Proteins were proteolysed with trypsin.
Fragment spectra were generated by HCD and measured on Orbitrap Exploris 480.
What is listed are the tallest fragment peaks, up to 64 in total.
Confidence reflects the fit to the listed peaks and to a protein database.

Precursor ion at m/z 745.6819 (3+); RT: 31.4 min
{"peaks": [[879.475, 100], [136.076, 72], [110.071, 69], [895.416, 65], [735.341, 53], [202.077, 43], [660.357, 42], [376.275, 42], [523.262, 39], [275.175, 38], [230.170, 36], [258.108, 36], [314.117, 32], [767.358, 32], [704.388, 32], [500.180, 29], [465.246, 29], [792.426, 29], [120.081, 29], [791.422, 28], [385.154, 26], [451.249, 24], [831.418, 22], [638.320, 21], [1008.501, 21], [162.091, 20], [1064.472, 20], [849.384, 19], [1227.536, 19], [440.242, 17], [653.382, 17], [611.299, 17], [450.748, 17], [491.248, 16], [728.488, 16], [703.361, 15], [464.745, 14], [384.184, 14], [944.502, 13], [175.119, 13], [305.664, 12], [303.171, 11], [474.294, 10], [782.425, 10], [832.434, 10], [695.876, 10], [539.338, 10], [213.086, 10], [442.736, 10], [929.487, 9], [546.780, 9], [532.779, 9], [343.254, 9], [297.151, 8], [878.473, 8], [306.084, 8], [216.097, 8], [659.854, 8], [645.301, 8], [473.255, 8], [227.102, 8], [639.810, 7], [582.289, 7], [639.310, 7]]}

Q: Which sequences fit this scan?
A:
1. [TMT6plex]-M[Oxidation]NFEQIYSQNPDFSNR	0.99

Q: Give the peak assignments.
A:
Y immonium: 136.076
b5: 895.416
y6: 735.341
y4: 523.262
intact tag: 230.170
b4: 767.358
F immonium: 120.081
b5-CH4SO: 831.418
b3: 638.320
b6: 1008.501
y9: 1064.472
y7: 849.384
y10: 1227.536
b2: 491.248
b4-CH4SO: 703.361
b6-CH4SO: 944.502
y1: 175.119

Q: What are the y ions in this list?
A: y1, y4, y6, y7, y9 and y10.